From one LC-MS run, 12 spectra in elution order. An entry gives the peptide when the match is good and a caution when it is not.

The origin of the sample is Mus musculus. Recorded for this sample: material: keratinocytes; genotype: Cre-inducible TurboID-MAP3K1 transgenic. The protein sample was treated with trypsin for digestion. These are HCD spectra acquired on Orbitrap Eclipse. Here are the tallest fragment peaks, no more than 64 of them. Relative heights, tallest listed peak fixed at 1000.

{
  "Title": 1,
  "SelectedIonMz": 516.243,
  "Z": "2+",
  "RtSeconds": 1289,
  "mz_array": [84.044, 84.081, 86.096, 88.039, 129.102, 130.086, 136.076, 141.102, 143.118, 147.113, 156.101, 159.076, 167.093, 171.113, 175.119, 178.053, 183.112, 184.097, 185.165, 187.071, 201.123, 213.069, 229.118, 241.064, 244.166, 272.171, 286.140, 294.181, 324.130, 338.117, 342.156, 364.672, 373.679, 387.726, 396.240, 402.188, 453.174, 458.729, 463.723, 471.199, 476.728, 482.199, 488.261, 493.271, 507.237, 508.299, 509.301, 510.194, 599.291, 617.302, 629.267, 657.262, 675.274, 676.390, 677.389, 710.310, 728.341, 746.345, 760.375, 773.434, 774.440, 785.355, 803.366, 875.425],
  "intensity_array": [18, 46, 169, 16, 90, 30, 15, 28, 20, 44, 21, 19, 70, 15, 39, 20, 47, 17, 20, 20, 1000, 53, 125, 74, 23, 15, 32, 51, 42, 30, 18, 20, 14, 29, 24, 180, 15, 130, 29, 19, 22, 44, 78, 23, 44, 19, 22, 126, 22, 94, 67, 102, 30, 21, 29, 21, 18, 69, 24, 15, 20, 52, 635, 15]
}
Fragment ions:
m/z 201.123: a2
m/z 803.366: y6
m/z 402.188: y6 2+
m/z 86.096: imm. L/I
m/z 458.729: y7 2+
m/z 510.194: int. GEEH(cam)
m/z 229.118: b2
m/z 617.302: y4
m/z 129.102: y1-H2O
m/z 488.261: y3
m/z 746.345: y5
m/z 785.355: y6-H2O
m/z 294.181: y2
m/z 84.081: imm. K-NH3
m/z 507.237: prec-H2O 2+
m/z 147.113: y1
m/z 324.130: int. EH(cam)
m/z 286.140: b3
m/z 130.086: y1-NH3
m/z 599.291: y4-H2O
m/z 187.071: int. GE
m/z 143.118: int. LG-CO
m/z 364.672: y5-H2O 2+
m/z 159.076: int. GE-CO
m/z 471.199: int. EH(cam)F
m/z 728.341: y5-H2O
m/z 84.044: imm. E-H2O
m/z 342.156: int. H(cam)F
m/z 88.039: a1
m/z 453.174: int. EEH(cam)
m/z 171.113: int. LG
m/z 373.679: y5 2+
Peptide: DLGEEH(cam)FK
Match confidence: 0.75

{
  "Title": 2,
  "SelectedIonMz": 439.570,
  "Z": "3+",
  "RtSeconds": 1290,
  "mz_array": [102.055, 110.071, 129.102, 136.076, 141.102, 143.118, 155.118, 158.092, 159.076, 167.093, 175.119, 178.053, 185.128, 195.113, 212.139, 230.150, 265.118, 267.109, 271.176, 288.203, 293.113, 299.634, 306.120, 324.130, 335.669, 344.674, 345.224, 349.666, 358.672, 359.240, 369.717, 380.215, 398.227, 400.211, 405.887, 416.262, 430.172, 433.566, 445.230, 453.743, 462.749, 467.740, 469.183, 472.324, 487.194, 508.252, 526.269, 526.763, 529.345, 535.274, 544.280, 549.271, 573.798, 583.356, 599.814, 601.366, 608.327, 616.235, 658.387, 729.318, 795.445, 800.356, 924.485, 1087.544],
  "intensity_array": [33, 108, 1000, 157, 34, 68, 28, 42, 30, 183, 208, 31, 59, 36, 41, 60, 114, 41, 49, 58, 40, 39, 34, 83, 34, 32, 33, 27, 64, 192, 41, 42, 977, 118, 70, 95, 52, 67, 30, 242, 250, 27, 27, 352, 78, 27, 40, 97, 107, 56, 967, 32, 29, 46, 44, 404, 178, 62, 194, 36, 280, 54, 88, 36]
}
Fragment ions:
m/z 398.227: y6 2+
m/z 544.280: y8 2+
m/z 601.366: y5
m/z 472.324: y4
m/z 795.445: y6
m/z 462.749: y7 2+
m/z 453.743: y7-H2O 2+
m/z 175.119: y1
m/z 359.240: y3
m/z 608.327: y9 2+
m/z 136.076: imm. Y
m/z 265.118: int. YE-CO
m/z 110.071: imm. H
m/z 924.485: y7
m/z 324.130: int. EH(cam)
m/z 487.194: int. YEH(cam)
m/z 405.887: y9 3+
m/z 433.566: prec-H2O 3+
m/z 358.672: b5 2+
m/z 616.235: int. YEH(cam)E
m/z 230.150: b2
m/z 185.128: int. LA
m/z 288.203: y2
m/z 535.274: y8-H2O 2+
m/z 271.176: y2-NH3
m/z 583.356: y5-H2O
m/z 599.814: y9-NH3 2+
m/z 158.092: y1-NH3
m/z 212.139: b2-H2O
m/z 293.113: int. YE
m/z 1087.544: y8
m/z 306.120: int. EH(cam)-H2O
m/z 102.055: imm. E
m/z 469.183: int. YEH(cam)-H2O
m/z 349.666: b5-H2O 2+
m/z 508.252: int. H(cam)ELA
Peptide: TKYEH(cam)ELALR
Match confidence: 0.75

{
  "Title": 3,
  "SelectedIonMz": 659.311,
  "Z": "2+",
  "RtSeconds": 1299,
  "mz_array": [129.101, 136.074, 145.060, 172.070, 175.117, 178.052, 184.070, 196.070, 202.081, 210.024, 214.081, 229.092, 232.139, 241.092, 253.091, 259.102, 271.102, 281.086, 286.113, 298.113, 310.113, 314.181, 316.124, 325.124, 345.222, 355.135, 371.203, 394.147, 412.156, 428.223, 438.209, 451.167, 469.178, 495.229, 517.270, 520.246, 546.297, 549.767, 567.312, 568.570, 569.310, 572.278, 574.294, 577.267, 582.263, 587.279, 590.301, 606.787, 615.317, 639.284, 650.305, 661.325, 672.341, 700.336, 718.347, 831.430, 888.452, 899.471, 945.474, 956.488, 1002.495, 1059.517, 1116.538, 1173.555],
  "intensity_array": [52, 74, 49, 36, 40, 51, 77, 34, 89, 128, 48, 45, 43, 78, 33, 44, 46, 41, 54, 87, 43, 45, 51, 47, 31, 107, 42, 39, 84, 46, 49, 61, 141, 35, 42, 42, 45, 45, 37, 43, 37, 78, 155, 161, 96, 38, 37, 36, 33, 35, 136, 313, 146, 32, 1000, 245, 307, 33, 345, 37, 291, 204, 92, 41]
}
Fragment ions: -
Peptide: unassigned

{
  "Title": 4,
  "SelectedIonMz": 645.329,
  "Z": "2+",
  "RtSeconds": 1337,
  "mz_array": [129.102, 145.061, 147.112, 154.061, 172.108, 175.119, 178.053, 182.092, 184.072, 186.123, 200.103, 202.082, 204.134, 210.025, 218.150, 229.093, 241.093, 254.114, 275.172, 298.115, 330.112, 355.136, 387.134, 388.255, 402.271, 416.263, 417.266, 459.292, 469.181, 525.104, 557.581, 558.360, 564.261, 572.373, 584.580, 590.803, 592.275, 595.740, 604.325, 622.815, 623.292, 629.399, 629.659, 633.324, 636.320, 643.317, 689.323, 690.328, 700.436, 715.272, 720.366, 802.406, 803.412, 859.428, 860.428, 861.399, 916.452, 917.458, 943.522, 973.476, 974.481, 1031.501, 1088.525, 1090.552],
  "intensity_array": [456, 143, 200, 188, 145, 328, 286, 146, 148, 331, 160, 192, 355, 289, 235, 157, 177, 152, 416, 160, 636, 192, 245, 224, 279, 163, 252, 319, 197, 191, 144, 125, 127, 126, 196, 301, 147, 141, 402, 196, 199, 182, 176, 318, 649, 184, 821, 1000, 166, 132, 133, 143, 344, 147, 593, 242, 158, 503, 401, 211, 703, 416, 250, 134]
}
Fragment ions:
m/z 636.320: prec-H2O 2+
m/z 330.112: b3-NH3
m/z 275.172: y2
m/z 943.522: y9
m/z 204.134: y1
m/z 186.123: y1-H2O
m/z 459.292: y4
m/z 387.134: b4-NH3
m/z 388.255: y3
m/z 629.399: y6
m/z 200.103: b2
m/z 182.092: b2-H2O
m/z 172.108: a2
m/z 1090.552: y10
m/z 715.272: b7-NH3
m/z 558.360: y5
Peptide: QAM(ox)GEQAVALAK(cam)
Match confidence: 0.50

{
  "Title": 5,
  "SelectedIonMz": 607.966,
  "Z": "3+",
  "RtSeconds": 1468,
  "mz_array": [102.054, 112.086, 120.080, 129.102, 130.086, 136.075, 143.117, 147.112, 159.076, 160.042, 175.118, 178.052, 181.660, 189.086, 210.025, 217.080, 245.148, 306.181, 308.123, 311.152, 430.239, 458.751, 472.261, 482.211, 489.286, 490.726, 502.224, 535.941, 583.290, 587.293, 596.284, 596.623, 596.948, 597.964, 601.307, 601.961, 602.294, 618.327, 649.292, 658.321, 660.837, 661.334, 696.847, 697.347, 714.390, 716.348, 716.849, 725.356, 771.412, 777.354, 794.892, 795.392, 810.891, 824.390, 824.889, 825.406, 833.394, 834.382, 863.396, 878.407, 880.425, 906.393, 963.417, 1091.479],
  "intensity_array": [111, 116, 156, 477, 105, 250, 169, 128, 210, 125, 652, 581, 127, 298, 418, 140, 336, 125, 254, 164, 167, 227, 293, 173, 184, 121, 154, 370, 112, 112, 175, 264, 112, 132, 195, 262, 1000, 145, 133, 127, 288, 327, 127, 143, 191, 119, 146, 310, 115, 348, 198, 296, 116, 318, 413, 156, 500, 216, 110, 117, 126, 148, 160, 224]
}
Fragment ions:
m/z 602.294: prec-NH3 3+
m/z 175.118: y1
m/z 824.889: b13 2+ M+1
m/z 535.941: y12 3+
m/z 777.354: b6
m/z 245.148: y4 2+
m/z 661.334: y10 2+ M+1
m/z 824.390: b13 2+
m/z 725.356: y11 2+
m/z 189.086: a2
m/z 795.392: y12-NH3 2+ M+1
m/z 472.261: y4-NH3
m/z 660.837: y10 2+
m/z 601.961: prec-H2O 3+
m/z 1091.479: b8
m/z 159.076: int. SA
m/z 794.892: y12-NH3 2+
m/z 601.307: y5-NH3
m/z 714.390: y6-NH3
m/z 489.286: y4
m/z 482.211: b7 2+
m/z 430.239: y7 2+
m/z 963.417: b7
m/z 120.080: imm. F
m/z 502.224: b4
m/z 716.849: y11-NH3 2+
m/z 618.327: y5
m/z 217.080: b2
m/z 649.292: b5
m/z 716.348: y11-H2O 2+
m/z 112.086: imm. R-NH3
m/z 587.293: y9 2+
m/z 102.054: imm. E
Peptide: SEREFQE(cam)QLESARR
Match confidence: 0.70

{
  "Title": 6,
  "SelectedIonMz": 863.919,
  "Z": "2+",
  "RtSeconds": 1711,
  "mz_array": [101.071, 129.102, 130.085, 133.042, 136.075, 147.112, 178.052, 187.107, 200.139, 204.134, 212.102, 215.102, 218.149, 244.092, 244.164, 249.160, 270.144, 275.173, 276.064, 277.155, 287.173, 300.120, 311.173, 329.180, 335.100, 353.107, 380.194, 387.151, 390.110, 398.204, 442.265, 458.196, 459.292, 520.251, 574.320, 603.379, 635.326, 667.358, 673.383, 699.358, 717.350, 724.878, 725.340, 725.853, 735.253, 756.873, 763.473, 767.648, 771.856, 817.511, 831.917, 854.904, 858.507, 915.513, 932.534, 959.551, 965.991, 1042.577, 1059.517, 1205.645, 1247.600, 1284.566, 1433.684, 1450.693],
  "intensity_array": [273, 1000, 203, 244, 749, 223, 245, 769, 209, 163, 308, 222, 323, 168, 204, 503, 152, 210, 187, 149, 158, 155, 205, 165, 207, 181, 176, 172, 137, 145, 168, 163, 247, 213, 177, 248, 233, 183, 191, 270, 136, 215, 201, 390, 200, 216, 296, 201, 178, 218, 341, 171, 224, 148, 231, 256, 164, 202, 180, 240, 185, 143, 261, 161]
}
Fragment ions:
m/z 129.102: y1-H2O
m/z 187.107: a2
m/z 136.075: imm. Y
m/z 831.917: prec-CH4SO 2+
m/z 218.149: y2
m/z 101.071: imm. Q
m/z 699.358: y12 2+
m/z 959.551: y8
m/z 459.292: y4
m/z 1205.645: y10-CH4SO
m/z 635.326: y10 2+
m/z 858.507: y7
m/z 147.112: y1
m/z 215.102: b2
m/z 756.873: y13 2+
m/z 200.139: y2-H2O
m/z 130.085: y1-NH3
m/z 673.383: y6
m/z 667.358: y12-CH4SO 2+
m/z 574.320: y5
m/z 387.151: b4
m/z 854.904: prec-H2O 2+
m/z 244.092: int. DGA
m/z 442.265: y4-NH3
m/z 329.180: y3-NH3
m/z 458.196: b5
Peptide: DVDGAYM(ox)TK(cam)VDLQAK
Match confidence: 0.75

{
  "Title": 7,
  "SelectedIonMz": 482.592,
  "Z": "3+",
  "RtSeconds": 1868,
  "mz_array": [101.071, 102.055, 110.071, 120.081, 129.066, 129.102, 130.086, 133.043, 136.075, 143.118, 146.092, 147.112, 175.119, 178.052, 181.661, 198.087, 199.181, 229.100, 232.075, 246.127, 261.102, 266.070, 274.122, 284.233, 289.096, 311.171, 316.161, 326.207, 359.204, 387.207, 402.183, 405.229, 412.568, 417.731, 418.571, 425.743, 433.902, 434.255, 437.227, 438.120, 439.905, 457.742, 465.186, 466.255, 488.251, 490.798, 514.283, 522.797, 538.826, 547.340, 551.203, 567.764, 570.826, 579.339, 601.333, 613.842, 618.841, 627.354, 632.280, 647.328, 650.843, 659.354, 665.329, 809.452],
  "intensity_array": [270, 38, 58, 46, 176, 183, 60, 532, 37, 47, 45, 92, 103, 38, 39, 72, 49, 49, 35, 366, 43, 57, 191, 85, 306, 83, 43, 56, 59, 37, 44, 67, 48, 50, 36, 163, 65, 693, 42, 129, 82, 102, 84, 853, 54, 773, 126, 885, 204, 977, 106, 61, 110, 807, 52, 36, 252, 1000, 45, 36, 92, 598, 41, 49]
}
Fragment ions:
m/z 522.797: y8 2+
m/z 466.255: y7 2+
m/z 579.339: y9 2+
m/z 659.354: y10 2+
m/z 133.043: imm. C(cam)
m/z 289.096: b3
m/z 101.071: a2
m/z 129.066: b2
m/z 514.283: y8-NH3 2+
m/z 570.826: y9-NH3 2+
m/z 175.119: y1
m/z 457.742: y7-NH3 2+
m/z 650.843: y10-NH3 2+
m/z 439.905: y10 3+
m/z 417.731: y6 2+
m/z 402.183: b4
m/z 261.102: a3
m/z 387.207: int. C(cam)LL
Peptide: GAC(cam)LLPKIE(cam)TMR
Match confidence: 0.40
Alternative assignments: GAC(cam)LLPK(cam)IETMR (confidence 0.20); GAC(cam)LLPKIETM(cam)R (confidence 0.15)
These differ only in where the modification sits.

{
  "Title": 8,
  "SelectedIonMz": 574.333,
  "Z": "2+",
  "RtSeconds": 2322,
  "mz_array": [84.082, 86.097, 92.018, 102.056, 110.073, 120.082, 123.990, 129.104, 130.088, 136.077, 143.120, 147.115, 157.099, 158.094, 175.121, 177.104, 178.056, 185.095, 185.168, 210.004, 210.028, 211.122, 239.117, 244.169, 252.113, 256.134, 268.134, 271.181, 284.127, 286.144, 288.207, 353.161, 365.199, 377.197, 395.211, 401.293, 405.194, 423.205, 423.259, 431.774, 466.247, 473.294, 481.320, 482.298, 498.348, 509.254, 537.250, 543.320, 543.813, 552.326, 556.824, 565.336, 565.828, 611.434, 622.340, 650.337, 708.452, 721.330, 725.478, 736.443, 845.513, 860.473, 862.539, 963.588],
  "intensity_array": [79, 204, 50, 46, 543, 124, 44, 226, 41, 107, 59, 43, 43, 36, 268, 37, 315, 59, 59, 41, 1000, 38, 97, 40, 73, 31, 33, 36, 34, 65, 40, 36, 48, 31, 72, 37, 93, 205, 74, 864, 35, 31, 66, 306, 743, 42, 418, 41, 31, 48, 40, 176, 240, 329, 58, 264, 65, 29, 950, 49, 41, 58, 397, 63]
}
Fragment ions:
m/z 725.478: y6
m/z 431.774: y7 2+
m/z 498.348: y4
m/z 110.073: imm. H
m/z 537.250: b5
m/z 862.539: y7
m/z 611.434: y5
m/z 482.298: y8 2+
m/z 175.121: y1
m/z 650.337: b6
m/z 565.828: prec-NH3 2+
m/z 423.205: b4
m/z 86.097: imm. L/I
m/z 565.336: prec-H2O 2+
m/z 239.117: int. TH
m/z 405.194: b4-H2O
m/z 423.259: y7-NH3 2+
m/z 252.113: int. HN
m/z 395.211: a4
m/z 481.320: y4-NH3
m/z 708.452: y6-NH3
m/z 286.144: b3
m/z 963.588: y8
m/z 185.095: b2
m/z 622.340: a6
m/z 860.473: b8
m/z 365.199: int. HNI
m/z 157.099: a2
m/z 509.254: a5
m/z 845.513: y7-NH3
m/z 288.207: y2
m/z 211.122: int. TH-CO
m/z 401.293: y3
m/z 158.094: y1-NH3
m/z 353.161: int. THN
m/z 271.181: y2-NH3
m/z 466.247: int. THNI
m/z 268.134: b3-H2O
m/z 473.294: y8-H2O 2+
Peptide: (fo)-GVTHNIPLLR
Match confidence: 0.85
Protein match: Propionyl-CoA carboxylase alpha chain, mitochondrial (Pcca, Q91ZA3)
Order taken from the database: G1-V2

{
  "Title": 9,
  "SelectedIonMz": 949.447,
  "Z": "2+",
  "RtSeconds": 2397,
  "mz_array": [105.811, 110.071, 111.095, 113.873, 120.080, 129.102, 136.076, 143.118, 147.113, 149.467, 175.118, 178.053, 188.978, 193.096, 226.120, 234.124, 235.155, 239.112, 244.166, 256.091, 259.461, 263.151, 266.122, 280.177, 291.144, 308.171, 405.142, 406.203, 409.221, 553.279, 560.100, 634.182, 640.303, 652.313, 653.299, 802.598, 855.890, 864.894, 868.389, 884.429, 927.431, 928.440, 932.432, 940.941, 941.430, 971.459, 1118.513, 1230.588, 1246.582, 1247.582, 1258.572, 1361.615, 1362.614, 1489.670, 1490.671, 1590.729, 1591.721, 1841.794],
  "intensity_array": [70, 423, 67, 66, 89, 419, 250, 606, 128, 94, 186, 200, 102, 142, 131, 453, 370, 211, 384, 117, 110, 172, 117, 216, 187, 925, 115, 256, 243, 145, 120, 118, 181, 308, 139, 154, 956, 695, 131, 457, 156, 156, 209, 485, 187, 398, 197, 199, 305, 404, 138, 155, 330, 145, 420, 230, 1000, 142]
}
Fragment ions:
m/z 308.171: b2
m/z 940.941: prec-NH3 2+
m/z 884.429: y8
m/z 110.071: imm. H
m/z 1247.582: y11 M+1
m/z 971.459: y9
m/z 652.313: b5
m/z 1246.582: y11
m/z 406.203: y4
m/z 409.221: b3
m/z 1590.729: y14
m/z 280.177: a2
m/z 1230.588: a10
m/z 1118.513: y10
m/z 175.118: y1
m/z 640.303: y6
m/z 928.440: b7 M+1
m/z 927.431: b7
m/z 1361.615: y12
m/z 553.279: y5
m/z 1489.670: y13
m/z 1258.572: b10
m/z 120.080: imm. F
Peptide: LH(cam)TQDQFSPFSFSSGR
Match confidence: 0.50
Alternative assignments: (cam)-LHTQDQFSPFSFSSGR (confidence 0.20)
These differ only in where the modification sits.

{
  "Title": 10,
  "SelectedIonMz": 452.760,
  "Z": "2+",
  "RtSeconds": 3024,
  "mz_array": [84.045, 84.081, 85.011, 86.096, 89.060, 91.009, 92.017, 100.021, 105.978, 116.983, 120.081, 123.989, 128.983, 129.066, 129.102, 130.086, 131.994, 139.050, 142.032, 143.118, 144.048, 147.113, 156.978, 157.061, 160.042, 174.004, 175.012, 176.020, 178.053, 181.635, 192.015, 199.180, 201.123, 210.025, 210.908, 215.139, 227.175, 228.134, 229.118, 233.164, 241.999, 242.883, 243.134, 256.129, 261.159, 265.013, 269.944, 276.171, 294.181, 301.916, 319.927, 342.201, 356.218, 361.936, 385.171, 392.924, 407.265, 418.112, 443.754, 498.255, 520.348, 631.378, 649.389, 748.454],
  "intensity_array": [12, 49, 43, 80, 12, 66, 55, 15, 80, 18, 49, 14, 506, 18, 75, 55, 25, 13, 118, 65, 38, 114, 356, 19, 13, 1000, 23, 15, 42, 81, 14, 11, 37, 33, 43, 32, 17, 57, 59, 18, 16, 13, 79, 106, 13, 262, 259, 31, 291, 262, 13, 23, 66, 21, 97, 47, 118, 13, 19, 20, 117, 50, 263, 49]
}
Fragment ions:
m/z 294.181: y2
m/z 649.389: y5
m/z 407.265: y3
m/z 520.348: y4
m/z 147.113: y1
m/z 256.129: b3
m/z 385.171: b4
m/z 86.096: imm. L/I
m/z 129.102: y1-H2O
m/z 356.218: int. EII
m/z 228.134: a3
m/z 130.086: y1-NH3
m/z 631.378: y5-H2O
m/z 84.081: imm. K-NH3
m/z 748.454: y6
m/z 120.081: imm. F
m/z 276.171: y2-H2O
m/z 342.201: int. VEI
m/z 498.255: b5
m/z 443.754: prec-H2O 2+
m/z 157.061: b2
m/z 129.066: a2
m/z 139.050: b2-H2O
m/z 84.045: imm. E-H2O
Peptide: (fo)-GAVEIIFK
Match confidence: 0.85
Protein match: Propionyl-CoA carboxylase beta chain, mitochondrial (Pccb, Q99MN9)
Order taken from the database: G1-A2

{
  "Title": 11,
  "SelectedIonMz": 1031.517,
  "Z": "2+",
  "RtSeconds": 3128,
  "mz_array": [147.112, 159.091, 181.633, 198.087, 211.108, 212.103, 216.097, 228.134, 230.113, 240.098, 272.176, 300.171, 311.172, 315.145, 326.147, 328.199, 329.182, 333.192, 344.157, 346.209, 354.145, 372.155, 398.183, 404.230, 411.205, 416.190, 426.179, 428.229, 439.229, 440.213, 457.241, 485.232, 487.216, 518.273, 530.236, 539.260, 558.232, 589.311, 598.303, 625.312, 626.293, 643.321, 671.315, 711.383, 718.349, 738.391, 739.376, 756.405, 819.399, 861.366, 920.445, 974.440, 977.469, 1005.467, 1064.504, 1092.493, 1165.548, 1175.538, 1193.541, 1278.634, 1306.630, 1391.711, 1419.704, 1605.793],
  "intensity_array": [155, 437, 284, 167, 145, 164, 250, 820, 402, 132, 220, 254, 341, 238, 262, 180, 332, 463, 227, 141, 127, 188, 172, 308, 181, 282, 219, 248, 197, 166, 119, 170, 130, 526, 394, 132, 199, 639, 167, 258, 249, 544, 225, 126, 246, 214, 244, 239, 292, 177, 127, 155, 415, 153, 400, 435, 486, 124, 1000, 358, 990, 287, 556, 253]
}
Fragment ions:
m/z 1193.541: y11
m/z 1306.630: y12
m/z 228.134: b2
m/z 589.311: y5
m/z 1419.704: y13
m/z 643.321: b5
m/z 518.273: y4
m/z 333.192: y2
m/z 159.091: imm. W
m/z 1092.493: y10
m/z 977.469: y9
m/z 230.113: int. TQ
m/z 530.236: int. NTQW
m/z 311.172: b3-H2O
m/z 329.182: b3
m/z 404.230: y3
m/z 819.399: y7
m/z 416.190: int. TQW
m/z 326.147: int. NTQ-H2O
m/z 625.312: b5-H2O
m/z 300.171: int. WL
m/z 1605.793: y14
m/z 216.097: int. NT
m/z 626.293: b5-NH3
m/z 428.229: int. QWL
m/z 718.349: y6
m/z 739.376: b6-NH3
m/z 756.405: b6
m/z 315.145: int. QW
m/z 344.157: int. NTQ
m/z 272.176: int. WL-CO
m/z 738.391: b6-H2O
m/z 439.229: b4-H2O
m/z 398.183: int. TQW-H2O
m/z 198.087: int. NT-H2O
m/z 440.213: b4-NH3
m/z 212.103: int. TQ-H2O
m/z 147.112: y1
m/z 211.108: b2-NH3
m/z 920.445: y8
m/z 1175.538: y11-H2O
m/z 457.241: b4
Peptide: INTQWLLTS(fo)GTTEANAWK
Match confidence: 0.55
Alternative assignments: INTQWLLT(fo)SGTTEANAWK (confidence 0.30)
These differ only in where the modification sits.
Protein match: Streptavidin (P22629)

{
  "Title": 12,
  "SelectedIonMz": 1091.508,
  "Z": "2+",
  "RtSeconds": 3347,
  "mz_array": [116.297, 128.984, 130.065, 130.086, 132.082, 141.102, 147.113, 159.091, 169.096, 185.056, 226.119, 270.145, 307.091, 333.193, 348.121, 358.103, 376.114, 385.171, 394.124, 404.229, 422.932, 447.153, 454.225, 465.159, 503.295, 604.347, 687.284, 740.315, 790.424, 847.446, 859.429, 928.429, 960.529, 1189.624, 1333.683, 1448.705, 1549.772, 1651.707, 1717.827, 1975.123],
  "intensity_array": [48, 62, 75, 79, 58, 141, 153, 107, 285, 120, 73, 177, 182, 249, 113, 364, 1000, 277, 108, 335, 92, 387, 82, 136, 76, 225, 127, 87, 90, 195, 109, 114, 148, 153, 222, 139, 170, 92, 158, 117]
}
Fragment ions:
m/z 376.114: b3-H2O
m/z 447.153: b4-H2O
m/z 404.229: y3
m/z 169.096: int. AP
m/z 385.171: int. PATD
m/z 333.193: y2
m/z 604.347: y5
m/z 1333.683: y13
m/z 847.446: y7
m/z 307.091: b2
m/z 270.145: int. PAT
m/z 1549.772: y15
m/z 1717.827: y17
m/z 1189.624: y11
m/z 147.113: y1
m/z 960.529: y8
m/z 141.102: int. AP-CO
m/z 1448.705: y14
m/z 465.159: b4
m/z 859.429: y17 2+
m/z 394.124: b3
m/z 159.091: imm. W
m/z 790.424: y6
m/z 130.086: y1-NH3
m/z 503.295: y4
Peptide: (fo)-YDSAPATDGSGTALGWTVAWK
Match confidence: 0.85
Protein match: Streptavidin (P22629)
Order taken from the database: Y1-D2, P5-A6, G9-S10, G11-A13